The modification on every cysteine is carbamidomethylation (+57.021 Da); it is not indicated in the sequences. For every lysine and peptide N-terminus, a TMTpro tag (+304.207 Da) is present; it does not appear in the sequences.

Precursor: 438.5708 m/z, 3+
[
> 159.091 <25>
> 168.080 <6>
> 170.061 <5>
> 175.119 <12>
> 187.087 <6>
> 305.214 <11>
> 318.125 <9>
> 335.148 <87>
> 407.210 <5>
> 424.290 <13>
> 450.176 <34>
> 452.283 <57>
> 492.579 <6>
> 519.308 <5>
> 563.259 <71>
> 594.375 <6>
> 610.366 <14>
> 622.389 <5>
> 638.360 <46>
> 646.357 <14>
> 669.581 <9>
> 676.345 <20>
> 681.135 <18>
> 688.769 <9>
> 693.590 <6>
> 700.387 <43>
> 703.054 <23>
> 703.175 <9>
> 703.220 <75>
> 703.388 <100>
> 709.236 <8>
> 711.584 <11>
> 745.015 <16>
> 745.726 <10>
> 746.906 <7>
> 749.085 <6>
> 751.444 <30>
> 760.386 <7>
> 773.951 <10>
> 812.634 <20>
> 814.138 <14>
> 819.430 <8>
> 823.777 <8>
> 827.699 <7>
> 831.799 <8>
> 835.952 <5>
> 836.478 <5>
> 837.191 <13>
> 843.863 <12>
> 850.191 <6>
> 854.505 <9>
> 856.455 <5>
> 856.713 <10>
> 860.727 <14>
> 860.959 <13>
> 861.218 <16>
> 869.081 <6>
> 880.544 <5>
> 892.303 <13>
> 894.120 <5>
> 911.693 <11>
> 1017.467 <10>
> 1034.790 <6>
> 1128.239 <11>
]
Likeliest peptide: FWLIDCR, probability 99%
Mods: only the fixed ones
Precursor mass error: -1.3 ppm
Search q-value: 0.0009
Protein match: Ankyrin-2 (ANK2, Q01484)
Location: 1299-1305
Measured neutral mass: 1312.691 Da
Order not fixed by the main ion series: none
Peak assignments:
ion	m/z
immonium W	159.091
y2 2+	168.080
y1	175.119
whole tag	305.214
y2-NH3	318.125
y2	335.148
a1	424.290
y3	450.176
b1	452.283
y4	563.259
a2	610.366
b2	638.360
y5	676.345
b3	751.444

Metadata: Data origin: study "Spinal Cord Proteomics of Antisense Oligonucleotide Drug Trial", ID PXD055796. In terms of species, the sample is from Homo sapiens. Sample details: run type: fraction series; material: spinal cord tissue; extract: high-pH reversed-phase peptide fraction; fraction: 24. Proteolytic enzyme: trypsin. MS2 spectra: HCD, acquired on Orbitrap Astral.